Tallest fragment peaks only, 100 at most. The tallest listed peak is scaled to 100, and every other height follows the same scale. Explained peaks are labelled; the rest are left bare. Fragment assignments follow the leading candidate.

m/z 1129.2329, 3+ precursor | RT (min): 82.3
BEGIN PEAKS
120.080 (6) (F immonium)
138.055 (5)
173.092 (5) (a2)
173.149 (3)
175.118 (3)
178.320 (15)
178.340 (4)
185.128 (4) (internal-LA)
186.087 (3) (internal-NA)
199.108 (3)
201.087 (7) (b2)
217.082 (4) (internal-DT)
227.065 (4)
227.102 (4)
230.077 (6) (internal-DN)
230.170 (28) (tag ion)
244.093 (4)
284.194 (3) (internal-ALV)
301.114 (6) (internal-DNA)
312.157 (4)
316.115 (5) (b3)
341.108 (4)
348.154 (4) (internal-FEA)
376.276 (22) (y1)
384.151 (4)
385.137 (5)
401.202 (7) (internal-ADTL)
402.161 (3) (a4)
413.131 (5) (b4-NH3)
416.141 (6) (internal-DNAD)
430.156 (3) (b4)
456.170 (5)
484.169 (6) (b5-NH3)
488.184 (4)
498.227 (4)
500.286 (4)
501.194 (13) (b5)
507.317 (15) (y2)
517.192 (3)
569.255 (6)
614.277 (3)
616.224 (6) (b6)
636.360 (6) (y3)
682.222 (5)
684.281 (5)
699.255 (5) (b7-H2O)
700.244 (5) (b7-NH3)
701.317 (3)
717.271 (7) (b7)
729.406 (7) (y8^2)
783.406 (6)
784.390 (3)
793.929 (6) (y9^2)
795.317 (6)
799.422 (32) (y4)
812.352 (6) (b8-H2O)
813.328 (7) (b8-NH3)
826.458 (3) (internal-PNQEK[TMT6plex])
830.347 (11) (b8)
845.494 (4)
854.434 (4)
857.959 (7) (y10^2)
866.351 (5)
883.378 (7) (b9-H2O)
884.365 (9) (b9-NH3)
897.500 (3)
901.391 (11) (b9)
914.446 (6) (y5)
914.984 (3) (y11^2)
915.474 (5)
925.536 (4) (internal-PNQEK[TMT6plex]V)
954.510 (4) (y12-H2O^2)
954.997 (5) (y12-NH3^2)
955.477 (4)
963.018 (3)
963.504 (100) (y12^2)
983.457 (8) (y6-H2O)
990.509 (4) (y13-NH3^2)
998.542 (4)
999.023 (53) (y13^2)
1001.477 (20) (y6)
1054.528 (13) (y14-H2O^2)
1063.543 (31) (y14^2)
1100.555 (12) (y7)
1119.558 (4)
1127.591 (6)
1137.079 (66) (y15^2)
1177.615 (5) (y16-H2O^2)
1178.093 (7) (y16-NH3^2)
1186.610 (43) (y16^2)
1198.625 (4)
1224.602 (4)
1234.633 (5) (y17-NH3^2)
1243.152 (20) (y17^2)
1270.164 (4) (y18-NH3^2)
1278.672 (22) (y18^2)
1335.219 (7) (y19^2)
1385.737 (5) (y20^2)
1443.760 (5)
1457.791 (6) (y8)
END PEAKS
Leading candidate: AEDNADTLALVFEAPNQEK[TMT6plex]VSDYEMK[TMT6plex]
ID confidence: very high
Molecular formula: C142[13C]8H235N33[15N]2O51S
Precursor error: -1.0 ppm
Matched intensity: 81%
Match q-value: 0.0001
Taxon: Homo sapiens
Precursor neutral mass: 3384.677 Da

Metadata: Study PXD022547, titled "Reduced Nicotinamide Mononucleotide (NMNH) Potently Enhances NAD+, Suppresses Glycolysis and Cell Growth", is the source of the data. The sample was prepared from Homo sapiens. The sample: material: cultured cells. For digestion, trypsin was used. Run on Orbitrap Fusion Lumos, fragmented with HCD.